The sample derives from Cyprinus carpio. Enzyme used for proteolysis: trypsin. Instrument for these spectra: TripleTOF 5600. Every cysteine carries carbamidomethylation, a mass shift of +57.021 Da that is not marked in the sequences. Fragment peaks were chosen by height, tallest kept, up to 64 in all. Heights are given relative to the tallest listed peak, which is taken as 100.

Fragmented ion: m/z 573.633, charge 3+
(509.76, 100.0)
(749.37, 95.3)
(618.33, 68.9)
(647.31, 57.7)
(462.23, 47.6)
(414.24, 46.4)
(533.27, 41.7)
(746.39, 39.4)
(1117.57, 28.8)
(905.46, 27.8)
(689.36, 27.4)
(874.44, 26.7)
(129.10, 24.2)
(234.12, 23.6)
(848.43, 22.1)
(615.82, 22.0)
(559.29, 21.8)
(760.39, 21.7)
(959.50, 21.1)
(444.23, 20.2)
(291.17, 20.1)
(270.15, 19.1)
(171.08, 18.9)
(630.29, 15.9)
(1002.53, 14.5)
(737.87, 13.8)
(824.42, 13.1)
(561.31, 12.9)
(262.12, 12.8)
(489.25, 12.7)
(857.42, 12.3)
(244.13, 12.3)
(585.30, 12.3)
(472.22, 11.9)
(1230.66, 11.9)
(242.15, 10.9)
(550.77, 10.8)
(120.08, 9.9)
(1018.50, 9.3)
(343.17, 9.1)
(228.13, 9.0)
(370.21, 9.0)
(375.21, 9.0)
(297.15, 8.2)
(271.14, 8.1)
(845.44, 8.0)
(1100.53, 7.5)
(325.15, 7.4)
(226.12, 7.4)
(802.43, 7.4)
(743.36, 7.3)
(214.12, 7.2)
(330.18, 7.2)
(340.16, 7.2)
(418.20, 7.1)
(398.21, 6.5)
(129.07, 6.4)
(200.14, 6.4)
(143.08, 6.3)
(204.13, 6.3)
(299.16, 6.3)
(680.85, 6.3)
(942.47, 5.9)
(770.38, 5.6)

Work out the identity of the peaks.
[(204.13, "y2"), (291.17, "y3"), (462.23, "y5"), (533.27, "y6"), (647.31, "y7"), (760.39, "y8"), (874.44, "y9"), (1002.53, "y10"), (1117.57, "y11"), (559.29, "y11++"), (1230.66, "y12"), (615.82, "y12++"), (689.36, "y13++"), (746.39, "y14++"), (824.42, "y16++"), (228.13, "b3"), (489.25, "b5"), (845.44, "b8"), (959.50, "b9"), (129.10, "y1-H2O"), (444.23, "y5-H2O"), (630.29, "y7-NH3"), (743.36, "y8-NH3"), (857.42, "y9-NH3"), (1100.53, "y11-NH3"), (550.77, "y11-NH3++"), (680.85, "y13-NH3++"), (737.87, "y14-NH3++"), (325.15, "b4-NH3"), (472.22, "b5-NH3"), (585.30, "b6-NH3"), (942.47, "b9-NH3"), (749.37, "b15-H2O++"), (200.14, "a3"), (234.12, "int. NF-CO"), (244.13, "int. DK"), (262.12, "int. NF"), (271.14, "int. GVN"), (120.08, "imm F")]

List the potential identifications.
AGVNFIDKNLNAGNSGK
Chance of being right: 0.99

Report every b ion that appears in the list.
b3, b5, b8 and b9.

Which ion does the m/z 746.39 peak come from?
You are looking at y14++ at m/z 746.39, which corresponds to the last 14 residues (NFIDKNLNAGNSGK), charge 2+.

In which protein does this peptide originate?
Uncharacterized protein LOC109053368 (LOC109053368, A0A9Q9V020), residues 273 to 289.